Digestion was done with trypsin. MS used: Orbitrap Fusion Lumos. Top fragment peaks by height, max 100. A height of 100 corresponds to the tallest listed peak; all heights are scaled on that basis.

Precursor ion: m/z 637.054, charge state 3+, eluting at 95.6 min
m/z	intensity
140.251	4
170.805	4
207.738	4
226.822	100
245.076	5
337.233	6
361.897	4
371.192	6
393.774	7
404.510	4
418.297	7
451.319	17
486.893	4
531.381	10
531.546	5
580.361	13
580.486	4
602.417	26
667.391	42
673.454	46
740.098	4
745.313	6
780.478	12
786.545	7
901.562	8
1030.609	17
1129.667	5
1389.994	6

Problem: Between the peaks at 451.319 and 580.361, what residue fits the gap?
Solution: Observed 129.042, residue mass 129.043, matched to glutamate (E).

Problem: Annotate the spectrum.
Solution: 451.319 y1 +K[TMTpro]; 580.361 y2 +E; 667.391 y3 +S; 780.478 y4 +I; 418.297 b1 +[TMTpro]-L; 531.381 b2 +L; 602.417 b3 +A; 673.454 b4 +A; 786.545 b5 +L; 901.562 b6 +D; 1030.609 b7 +E; 1129.667 b8 +V; 245.076 internal DE; 371.192 internal AALD

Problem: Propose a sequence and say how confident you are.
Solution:
  [TMTpro]-LLAALDEVISEK[TMTpro] (prob. 0.99)

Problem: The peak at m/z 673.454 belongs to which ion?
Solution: That's b4 at m/z 673.454, in other words the first 4 residues (LLAA), charge 1+.

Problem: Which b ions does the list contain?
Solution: b1, b2, b3, b4, b5, b6, b7 and b8.